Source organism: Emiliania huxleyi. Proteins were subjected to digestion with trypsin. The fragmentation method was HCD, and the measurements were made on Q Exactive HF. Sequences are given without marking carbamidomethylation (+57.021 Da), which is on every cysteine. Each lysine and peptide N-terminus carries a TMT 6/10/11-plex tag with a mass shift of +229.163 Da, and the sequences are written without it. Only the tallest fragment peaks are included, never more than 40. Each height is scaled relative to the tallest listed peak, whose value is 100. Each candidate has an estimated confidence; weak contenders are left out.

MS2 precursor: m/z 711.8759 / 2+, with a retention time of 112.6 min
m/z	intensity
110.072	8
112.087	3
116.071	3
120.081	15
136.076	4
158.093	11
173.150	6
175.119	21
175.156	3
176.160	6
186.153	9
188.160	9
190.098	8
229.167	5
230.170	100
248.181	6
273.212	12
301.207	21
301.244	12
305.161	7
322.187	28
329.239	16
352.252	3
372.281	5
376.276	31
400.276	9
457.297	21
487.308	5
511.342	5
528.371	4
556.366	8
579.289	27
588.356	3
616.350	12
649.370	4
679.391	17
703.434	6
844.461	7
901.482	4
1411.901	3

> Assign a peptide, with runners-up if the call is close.
AVSELDGAEFR - firm, 99%

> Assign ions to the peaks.
230.17 → tag ion
322.19 → y2
579.29 → y5
301.21 → b1
175.12 → y1
120.08 → Imm-F
616.35 → b4
273.21 → a1
158.09 → y1-NH3
400.28 → b2
844.46 → b6
305.16 → y2-NH3
372.28 → a2
487.31 → b3
901.48 → b7
112.09 → Imm-R-NH3
588.36 → a4

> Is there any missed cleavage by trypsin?
Missed sites: 0.

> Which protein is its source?
coproporphyrinogen oxidase (CPO, R1BIJ4), residues 96 to 106 (shared; other genes: 1).

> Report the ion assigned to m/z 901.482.
The signal at m/z 901.482 is annotated b7: the first 7 residues (AVSELDG), charge 1+.

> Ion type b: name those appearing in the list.
b1, b2, b3, b4, b6 and b7.